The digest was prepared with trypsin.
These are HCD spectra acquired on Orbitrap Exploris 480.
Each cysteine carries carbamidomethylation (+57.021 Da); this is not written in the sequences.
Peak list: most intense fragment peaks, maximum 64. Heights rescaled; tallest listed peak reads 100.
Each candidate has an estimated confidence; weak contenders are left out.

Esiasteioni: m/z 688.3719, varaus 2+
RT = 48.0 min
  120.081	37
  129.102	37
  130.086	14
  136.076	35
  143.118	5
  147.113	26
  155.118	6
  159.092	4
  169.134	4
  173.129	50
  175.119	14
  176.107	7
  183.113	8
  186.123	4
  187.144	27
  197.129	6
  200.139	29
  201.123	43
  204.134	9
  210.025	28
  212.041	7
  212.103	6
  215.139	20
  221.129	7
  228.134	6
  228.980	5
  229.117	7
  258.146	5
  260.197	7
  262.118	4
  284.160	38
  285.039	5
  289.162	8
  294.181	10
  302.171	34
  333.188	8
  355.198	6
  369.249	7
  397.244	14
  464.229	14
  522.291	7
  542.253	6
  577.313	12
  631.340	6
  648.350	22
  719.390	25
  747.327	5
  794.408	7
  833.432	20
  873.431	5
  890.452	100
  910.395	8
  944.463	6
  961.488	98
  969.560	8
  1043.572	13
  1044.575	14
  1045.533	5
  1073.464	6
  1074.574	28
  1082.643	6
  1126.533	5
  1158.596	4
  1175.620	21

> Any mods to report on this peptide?
No, none.

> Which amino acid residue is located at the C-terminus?
Arginine, symbol R.

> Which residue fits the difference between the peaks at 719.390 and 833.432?
Delta = 114.042; match: asparagine (N) (residue mass 114.043).

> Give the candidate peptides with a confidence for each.
SLTLAGNAAIMASR, 99%

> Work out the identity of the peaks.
{"173.129": "a2+", "175.119": "y1+", "183.113": "b2-H2O+", "187.144": "int LT-CO", "197.129": "int LT-H2O", "201.123": "b2+", "215.139": "int LT", "284.160": "b3-H2O+", "302.171": "b3+", "333.188": "y3+", "397.244": "b4-H2O+", "464.229": "y4+", "577.313": "y5+", "648.350": "y6+", "719.390": "y7+", "833.432": "y8+", "873.431": "y9-NH3+", "890.452": "y9+", "944.463": "y10-NH3+", "961.488": "y10+", "1074.574": "y11+", "1158.596": "y12-NH3+", "1175.620": "y12+"}

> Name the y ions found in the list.
y1, y3, y4, y5, y6, y7, y8, y9, y10, y11 and y12.

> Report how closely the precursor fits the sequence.
Taking 688.3717 as the calculated m/z, the error equals +0.2 ppm.